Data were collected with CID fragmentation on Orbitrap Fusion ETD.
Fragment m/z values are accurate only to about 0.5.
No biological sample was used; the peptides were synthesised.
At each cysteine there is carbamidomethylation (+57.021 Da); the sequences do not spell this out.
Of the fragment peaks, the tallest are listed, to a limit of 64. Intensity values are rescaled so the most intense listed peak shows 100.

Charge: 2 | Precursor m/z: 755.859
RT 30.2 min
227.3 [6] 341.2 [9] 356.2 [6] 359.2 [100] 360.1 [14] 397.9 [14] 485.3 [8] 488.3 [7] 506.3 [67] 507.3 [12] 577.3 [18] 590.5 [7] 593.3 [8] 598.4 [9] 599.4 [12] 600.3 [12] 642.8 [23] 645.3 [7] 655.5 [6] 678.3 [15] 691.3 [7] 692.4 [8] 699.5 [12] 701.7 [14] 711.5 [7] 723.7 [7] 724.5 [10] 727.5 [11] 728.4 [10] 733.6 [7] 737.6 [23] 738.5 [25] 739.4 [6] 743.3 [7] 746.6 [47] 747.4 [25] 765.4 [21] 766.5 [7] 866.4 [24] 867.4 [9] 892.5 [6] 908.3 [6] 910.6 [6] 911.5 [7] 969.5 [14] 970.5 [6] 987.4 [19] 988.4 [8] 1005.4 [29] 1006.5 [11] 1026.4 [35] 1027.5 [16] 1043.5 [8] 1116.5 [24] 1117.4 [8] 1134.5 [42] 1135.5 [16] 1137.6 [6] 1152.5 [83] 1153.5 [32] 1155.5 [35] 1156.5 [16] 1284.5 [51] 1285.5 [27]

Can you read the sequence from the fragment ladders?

The neutral mass is 1509.703 Da for the 2+ precursor at m/z 755.859.

The y-ion series, read from the C-terminus, with a start of 19.018 (water plus a proton):
y? 359.2: +340.2 = an unresolved gap
y? 506.3: +147.1 = F
y? 577.3: +71.0 = A
y? 678.3: +101.0 = T
y? 765.4: +87.1 = S
y? 866.4: +101.0 = T
y? 1026.4: +160.0 = C(+57.02)
y? 1155.5: +129.1 = E
y? 1284.5: +129.0 = E
Difference between MH+ and the last y ion: 226.2 = possibly E + P, or L/I + L/I (order not shown)

b series, reading in from the N-terminus, initial value a proton (1.007):
b2 227.3: +226.3 = possibly E + P, or L/I + L/I (order not shown)
b3 356.2: +128.9 = E
b4 485.3: +129.1 = E
b5 645.3: +160.0 = C(+57.02)
b? 1005.4: +360.1 = an unresolved gap
b? 1152.5: +147.1 = F
From: last b ion; to: whole peptide (MH+ - H2O); difference: 340.2 = an unresolved gap

The steps fix <226.3>EECTSTAF<340.2>, where a mass stands for residues that they leave open.

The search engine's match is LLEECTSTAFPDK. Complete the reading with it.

226.3 Da is LL, whose residues add up to 226.168.
340.2 Da is PDK, whose residues add up to 340.175.
Calculated mass 1509.702 Da; observed 1509.703 Da.

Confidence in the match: 0.99
Peak identities: 227.3 -> b2, 341.2 -> y3-H2O, 356.2 -> b3, 359.2 -> y3, 360.1 -> y3 M+1, 485.3 -> b4, 488.3 -> y4-H2O, 506.3 -> y4, 507.3 -> y4 M+1, 577.3 -> y5, 642.8 -> y11++, 645.3 -> b5, 678.3 -> y6, 699.5 -> y12++, 746.6 -> p-H2O++, 765.4 -> y7, 766.5 -> y7 M+1, 866.4 -> y8, 867.4 -> y8 M+1, 987.4 -> b9-H2O, 988.4 -> b9-H2O M+1, 1005.4 -> b9, 1006.5 -> b9 M+1, 1026.4 -> y9, 1027.5 -> y9 M+1, 1134.5 -> b10-H2O, 1135.5 -> b10-H2O M+1, 1137.6 -> y10-H2O, 1152.5 -> b10, 1153.5 -> b10 M+1, 1155.5 -> y10, 1156.5 -> y10 M+1, 1284.5 -> y11, 1285.5 -> y11 M+1